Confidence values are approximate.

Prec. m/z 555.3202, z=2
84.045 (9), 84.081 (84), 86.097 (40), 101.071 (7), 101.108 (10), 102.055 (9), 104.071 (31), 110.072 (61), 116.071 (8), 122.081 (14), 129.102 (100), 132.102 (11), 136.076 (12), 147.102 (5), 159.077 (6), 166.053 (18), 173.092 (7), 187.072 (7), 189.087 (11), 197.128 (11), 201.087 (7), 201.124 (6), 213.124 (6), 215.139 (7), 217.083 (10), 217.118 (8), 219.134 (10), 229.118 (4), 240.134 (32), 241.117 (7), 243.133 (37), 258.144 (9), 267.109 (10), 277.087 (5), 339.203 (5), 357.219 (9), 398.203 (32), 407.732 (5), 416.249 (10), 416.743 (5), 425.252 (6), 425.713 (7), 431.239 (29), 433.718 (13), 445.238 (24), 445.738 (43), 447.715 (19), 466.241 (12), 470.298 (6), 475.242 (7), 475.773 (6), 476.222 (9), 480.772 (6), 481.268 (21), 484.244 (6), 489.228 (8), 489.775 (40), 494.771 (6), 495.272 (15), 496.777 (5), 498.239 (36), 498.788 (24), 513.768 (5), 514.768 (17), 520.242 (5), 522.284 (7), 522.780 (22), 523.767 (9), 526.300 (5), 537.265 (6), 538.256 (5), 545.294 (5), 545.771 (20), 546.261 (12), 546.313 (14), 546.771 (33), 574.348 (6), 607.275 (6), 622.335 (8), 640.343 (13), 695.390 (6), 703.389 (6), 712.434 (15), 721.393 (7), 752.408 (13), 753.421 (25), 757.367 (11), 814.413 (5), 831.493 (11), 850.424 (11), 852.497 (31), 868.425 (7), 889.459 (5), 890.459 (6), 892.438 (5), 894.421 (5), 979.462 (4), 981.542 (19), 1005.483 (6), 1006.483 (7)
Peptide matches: {"KEVLNKHEL": "confident"}
Formula: C49H84N14O15
Theoretical neutral mass: 1108.6241 Da
Mass error: +1.6 ppm
Intensity explained: 41%
Cleavages seen: 8 of 8
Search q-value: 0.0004
Protein: Sorting nexin-29 (SNX29, Q8TEQ0)
Protein positions: 91-99
Annotation: 84.05 (imm(E-H2O)), 84.08 (imm(K-NH3)), 86.10 (imm(L/I)), 101.11 (a1), 102.06 (imm(E)), 110.07 (imm(H)), 132.10 (y1), 240.13 (b2-H2O), 241.12 (b2-NH3), 243.13 (y2-H2O), 258.14 (b2), 339.20 (b3-H2O), 357.22 (b3), 398.20 (y3), 416.25 (b7-H2O^2), 416.74 (b7-NH3^2), 425.25 (b7^2), 470.30 (b4), 480.77 (b8-H2O^2), 481.27 (b8-NH3^2), 489.78 (b8^2), 526.30 (y4), 546.31 (prec-H2O^2), 622.34 (y5-H2O), 640.34 (y5), 712.43 (b6), 753.42 (y6), 831.49 (b7-H2O), 852.50 (y7), 981.54 (y8)

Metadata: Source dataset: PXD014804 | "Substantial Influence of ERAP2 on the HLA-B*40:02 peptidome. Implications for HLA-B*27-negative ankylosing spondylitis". The sample was sourced from Homo sapiens. Conditions of this sample: strain: HMy2.C1R transfected with HLA-B*40:02; material: B lymphoblastoid cells; extract: HLA class I-bound peptides (W6/32 immunoaffinity, acid elution). Was there a digestion step? No, the peptides were measured without protease treatment. Fragment spectra were generated by HCD and measured on Q Exactive.